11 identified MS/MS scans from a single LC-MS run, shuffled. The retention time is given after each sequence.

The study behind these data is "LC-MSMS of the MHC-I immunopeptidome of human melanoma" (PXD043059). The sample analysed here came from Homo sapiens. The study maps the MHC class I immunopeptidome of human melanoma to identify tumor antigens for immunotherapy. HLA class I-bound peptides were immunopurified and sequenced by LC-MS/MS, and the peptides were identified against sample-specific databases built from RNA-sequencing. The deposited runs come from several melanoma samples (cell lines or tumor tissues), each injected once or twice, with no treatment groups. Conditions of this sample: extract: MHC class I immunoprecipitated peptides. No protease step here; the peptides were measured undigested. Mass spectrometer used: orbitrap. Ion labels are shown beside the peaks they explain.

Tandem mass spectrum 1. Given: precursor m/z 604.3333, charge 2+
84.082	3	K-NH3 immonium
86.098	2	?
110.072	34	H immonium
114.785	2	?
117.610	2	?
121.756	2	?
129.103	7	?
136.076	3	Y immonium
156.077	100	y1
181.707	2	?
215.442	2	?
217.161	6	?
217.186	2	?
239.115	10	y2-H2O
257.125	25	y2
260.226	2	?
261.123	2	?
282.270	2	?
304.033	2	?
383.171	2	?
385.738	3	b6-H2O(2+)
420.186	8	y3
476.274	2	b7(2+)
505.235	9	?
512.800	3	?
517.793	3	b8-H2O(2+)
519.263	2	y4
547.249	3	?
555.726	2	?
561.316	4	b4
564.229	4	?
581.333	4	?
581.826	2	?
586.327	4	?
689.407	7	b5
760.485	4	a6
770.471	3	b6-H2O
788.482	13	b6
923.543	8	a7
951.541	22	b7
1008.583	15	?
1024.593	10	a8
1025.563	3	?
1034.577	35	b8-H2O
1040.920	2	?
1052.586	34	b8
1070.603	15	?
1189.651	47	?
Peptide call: KRFEKVYTH
Estimated confidence: high
tR = 18.1 min

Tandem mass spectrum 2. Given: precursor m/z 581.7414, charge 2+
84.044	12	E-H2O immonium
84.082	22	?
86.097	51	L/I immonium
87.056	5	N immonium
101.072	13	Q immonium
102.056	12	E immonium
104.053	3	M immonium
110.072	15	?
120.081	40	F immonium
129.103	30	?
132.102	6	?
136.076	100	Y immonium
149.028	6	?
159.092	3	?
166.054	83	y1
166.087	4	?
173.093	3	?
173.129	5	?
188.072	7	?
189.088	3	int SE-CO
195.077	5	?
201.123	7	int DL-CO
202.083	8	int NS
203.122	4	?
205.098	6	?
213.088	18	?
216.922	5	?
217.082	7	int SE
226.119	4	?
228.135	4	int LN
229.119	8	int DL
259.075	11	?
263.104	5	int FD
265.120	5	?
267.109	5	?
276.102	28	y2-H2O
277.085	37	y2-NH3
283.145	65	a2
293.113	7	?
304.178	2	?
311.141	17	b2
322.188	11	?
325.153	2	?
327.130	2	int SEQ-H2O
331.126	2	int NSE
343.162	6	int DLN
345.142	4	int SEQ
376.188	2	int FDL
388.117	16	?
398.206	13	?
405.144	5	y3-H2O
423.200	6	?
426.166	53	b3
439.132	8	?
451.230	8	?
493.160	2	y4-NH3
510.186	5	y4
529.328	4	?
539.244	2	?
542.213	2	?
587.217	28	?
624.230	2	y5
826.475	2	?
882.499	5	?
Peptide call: YFDLNSEQM[Oxidation]
Estimated confidence: high
tR = 60.4 min

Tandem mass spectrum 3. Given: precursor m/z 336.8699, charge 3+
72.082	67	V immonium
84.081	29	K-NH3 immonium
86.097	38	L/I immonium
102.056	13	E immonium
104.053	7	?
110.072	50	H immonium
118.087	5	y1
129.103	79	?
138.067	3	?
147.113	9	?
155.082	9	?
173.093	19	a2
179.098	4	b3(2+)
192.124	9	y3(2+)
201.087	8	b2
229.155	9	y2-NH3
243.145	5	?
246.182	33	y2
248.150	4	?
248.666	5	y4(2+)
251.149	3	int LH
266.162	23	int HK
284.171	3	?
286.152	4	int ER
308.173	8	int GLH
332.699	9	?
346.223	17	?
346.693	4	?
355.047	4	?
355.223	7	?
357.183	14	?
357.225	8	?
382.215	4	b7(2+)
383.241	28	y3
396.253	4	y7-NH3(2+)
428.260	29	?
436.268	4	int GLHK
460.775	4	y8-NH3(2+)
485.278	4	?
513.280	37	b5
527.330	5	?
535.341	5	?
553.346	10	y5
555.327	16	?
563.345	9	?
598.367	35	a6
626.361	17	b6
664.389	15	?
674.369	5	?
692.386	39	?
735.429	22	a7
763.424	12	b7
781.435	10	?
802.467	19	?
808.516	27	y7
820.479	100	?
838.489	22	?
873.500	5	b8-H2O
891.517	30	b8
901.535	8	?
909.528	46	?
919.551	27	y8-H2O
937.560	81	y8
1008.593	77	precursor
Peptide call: AERVGLHKV
Estimated confidence: high
tR = 23.6 min

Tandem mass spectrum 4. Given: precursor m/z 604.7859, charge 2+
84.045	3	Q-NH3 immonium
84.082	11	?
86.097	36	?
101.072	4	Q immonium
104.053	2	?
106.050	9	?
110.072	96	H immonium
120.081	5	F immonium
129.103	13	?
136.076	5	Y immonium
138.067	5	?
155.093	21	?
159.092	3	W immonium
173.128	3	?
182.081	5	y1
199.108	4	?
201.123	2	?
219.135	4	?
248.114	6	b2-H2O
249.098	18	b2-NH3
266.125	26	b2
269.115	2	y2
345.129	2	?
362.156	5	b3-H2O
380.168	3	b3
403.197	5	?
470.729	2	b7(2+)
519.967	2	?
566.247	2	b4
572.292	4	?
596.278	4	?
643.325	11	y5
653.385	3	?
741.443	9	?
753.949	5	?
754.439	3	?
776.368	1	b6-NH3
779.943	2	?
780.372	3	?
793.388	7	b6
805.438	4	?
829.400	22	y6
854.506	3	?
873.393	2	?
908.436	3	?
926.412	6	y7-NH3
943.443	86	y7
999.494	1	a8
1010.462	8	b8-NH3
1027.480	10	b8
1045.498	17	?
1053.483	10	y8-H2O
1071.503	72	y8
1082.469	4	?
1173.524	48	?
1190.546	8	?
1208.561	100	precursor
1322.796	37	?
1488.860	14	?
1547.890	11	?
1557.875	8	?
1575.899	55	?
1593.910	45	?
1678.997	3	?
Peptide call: HQNWARFSY
Estimated confidence: high
tR = 53.0 min

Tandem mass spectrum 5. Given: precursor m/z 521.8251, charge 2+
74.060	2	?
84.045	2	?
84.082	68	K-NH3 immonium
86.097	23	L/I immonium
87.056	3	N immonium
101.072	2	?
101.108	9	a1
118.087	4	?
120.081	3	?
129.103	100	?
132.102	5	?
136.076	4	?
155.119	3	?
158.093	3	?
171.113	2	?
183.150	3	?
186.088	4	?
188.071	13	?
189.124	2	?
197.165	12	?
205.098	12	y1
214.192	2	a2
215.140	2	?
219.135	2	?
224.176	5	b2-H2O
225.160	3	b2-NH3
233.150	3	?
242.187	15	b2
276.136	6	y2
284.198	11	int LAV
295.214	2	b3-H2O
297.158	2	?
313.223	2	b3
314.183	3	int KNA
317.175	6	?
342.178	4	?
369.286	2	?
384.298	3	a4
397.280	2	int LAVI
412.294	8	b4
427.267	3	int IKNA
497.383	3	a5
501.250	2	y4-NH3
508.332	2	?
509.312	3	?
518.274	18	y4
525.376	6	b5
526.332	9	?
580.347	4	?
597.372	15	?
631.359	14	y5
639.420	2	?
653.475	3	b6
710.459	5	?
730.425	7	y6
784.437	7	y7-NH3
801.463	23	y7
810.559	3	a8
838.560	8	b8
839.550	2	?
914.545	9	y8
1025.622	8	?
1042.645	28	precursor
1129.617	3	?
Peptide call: KLAVIKNAW
Estimated confidence: high
tR = 54.2 min

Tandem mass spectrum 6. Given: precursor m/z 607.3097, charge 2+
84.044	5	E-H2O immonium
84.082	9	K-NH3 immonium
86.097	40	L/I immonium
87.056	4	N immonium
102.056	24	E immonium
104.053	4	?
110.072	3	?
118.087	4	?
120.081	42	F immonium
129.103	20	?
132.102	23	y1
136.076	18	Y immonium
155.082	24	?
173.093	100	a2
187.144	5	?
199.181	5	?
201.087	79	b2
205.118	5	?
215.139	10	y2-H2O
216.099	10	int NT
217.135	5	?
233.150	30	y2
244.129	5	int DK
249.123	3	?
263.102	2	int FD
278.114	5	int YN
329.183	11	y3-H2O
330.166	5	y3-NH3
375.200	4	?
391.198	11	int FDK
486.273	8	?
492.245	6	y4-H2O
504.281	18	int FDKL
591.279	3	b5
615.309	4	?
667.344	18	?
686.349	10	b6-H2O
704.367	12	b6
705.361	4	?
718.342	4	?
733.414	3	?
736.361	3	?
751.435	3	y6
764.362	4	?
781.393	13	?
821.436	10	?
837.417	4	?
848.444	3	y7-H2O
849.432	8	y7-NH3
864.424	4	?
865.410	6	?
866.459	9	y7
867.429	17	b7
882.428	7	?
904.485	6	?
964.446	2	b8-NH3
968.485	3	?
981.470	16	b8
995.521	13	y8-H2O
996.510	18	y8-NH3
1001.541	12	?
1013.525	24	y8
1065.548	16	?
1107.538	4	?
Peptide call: AEFDKLYNTL
Estimated confidence: high
tR = 73.6 min

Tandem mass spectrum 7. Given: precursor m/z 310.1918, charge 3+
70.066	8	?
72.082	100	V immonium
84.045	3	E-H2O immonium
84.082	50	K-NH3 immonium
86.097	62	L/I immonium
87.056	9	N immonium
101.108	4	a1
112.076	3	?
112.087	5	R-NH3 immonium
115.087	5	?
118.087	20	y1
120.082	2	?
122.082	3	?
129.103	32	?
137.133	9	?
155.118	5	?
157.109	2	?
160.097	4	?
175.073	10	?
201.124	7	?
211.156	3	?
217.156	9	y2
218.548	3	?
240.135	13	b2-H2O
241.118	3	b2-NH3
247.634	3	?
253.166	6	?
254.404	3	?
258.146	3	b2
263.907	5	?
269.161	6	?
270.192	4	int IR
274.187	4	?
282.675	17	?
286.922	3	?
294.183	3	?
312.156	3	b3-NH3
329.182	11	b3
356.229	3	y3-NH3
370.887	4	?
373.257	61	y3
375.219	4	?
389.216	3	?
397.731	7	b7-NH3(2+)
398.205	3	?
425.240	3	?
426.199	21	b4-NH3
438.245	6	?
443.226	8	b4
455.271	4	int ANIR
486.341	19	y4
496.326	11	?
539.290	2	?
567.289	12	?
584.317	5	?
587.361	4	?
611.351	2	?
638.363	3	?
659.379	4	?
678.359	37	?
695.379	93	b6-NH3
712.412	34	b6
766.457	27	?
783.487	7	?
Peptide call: KEANIRVV
Estimated confidence: high
tR = 33.9 min

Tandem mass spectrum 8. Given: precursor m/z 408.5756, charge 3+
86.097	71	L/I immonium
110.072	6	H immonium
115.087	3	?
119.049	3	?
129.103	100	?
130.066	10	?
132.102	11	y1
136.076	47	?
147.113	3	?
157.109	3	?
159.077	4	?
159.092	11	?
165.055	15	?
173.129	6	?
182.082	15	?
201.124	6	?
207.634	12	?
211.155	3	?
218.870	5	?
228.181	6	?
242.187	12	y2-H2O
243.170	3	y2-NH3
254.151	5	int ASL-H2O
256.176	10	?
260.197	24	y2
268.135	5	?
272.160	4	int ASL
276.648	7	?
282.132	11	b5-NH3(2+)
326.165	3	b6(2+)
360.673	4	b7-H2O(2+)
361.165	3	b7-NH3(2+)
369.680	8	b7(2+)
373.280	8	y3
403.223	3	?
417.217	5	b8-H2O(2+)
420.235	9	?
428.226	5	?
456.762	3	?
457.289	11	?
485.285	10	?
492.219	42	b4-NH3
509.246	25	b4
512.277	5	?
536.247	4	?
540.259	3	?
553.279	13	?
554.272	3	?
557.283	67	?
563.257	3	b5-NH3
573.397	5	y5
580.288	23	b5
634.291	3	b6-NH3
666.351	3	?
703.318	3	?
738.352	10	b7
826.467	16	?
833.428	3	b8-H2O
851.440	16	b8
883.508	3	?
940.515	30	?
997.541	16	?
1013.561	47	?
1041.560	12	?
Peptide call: KQHDAASLLKL
Estimated confidence: high
Likely also present: RVWDIRNTY (3+), giving y1 = 182.082; b2 = 256.176; b4 = 557.283; b6 = 826.467; b7 = 940.515; b8 = 1041.560
tR = 53.6 min

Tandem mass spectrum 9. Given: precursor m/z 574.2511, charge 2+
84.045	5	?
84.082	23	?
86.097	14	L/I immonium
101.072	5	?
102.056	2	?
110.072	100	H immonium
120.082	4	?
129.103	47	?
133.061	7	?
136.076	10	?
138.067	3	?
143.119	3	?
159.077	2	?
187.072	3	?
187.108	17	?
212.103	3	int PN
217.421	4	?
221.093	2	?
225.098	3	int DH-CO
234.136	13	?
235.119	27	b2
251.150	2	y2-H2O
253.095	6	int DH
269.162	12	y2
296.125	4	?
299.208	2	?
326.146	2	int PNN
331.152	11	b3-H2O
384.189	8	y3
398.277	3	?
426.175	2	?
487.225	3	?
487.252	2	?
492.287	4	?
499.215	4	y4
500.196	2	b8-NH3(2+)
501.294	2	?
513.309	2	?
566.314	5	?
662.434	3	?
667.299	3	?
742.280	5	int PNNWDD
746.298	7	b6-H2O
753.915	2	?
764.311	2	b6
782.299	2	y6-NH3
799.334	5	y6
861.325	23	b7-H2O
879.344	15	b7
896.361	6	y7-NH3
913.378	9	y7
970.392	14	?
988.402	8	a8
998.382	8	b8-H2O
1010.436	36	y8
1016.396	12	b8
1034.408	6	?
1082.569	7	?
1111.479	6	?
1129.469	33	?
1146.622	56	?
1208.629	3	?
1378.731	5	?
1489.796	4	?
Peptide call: HPNNWDDHL
Estimated confidence: high
tR = 40.8 min

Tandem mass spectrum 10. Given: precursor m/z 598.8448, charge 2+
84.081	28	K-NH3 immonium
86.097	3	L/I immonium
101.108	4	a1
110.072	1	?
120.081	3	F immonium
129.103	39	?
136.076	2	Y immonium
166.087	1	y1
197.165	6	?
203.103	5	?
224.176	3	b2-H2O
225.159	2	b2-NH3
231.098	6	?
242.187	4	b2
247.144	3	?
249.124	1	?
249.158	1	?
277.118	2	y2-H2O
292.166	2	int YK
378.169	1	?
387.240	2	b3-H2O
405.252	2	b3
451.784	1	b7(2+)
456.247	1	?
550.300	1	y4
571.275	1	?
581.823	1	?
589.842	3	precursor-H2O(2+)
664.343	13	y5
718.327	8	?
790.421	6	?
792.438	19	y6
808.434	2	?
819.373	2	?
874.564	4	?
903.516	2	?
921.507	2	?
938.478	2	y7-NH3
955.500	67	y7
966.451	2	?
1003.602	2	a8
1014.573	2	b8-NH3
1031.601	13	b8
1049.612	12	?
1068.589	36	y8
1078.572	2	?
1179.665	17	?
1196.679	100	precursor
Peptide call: KLYKNRVEF
Estimated confidence: high
tR = 36.2 min

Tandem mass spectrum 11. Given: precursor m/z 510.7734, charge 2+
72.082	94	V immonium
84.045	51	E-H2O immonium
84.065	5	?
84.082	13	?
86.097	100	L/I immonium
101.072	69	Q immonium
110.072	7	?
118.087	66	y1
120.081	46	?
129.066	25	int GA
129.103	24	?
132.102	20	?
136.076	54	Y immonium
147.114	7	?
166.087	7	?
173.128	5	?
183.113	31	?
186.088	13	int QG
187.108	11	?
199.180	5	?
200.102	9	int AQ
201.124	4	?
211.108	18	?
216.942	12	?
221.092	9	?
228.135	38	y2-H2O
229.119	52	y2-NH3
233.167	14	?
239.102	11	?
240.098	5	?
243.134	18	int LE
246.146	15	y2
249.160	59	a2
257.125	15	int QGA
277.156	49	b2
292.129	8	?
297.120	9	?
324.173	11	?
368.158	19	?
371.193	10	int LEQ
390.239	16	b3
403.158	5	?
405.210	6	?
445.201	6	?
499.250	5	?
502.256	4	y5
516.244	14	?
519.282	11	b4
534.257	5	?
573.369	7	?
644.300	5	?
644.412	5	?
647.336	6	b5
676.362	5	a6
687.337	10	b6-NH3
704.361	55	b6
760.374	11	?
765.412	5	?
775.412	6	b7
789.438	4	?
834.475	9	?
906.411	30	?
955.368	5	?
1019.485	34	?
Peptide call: YLLEQGAQV
Estimated confidence: high
tR = 67.0 min